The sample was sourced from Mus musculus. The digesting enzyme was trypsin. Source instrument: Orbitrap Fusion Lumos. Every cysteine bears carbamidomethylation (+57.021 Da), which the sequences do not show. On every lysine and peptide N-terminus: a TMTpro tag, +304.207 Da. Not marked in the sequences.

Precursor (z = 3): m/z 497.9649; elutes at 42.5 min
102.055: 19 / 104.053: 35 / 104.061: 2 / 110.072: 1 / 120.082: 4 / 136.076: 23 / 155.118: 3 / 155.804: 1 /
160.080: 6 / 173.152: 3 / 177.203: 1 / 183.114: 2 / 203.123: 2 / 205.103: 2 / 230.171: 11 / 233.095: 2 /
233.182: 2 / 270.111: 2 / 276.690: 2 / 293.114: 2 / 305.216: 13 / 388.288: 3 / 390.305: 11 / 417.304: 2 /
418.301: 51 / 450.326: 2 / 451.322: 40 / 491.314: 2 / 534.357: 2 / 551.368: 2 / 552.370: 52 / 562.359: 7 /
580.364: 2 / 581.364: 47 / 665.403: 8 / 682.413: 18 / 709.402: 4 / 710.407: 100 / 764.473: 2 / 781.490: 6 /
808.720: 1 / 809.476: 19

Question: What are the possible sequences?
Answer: LYEVMTK
ID confidence: 99%

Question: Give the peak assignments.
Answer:
imm E 102.055
imm M 104.053
imm Y 136.076
int(MT-CO) 205.103
int(MT) 233.095
y2^2+ 276.690
int(YE) 293.114
intact tag 305.216
a1 390.305
b1 418.301
y1 451.322
y2-H2O 534.357
y2 552.370
b2 581.364
y3-H2O 665.403
a3 682.413
b3 710.407
y4-H2O 764.473
b4 809.476

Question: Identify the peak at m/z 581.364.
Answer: The signal at m/z 581.364 is annotated b2: the first 2 residues (LY), charge 1+.

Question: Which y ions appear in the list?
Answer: y1 and y2.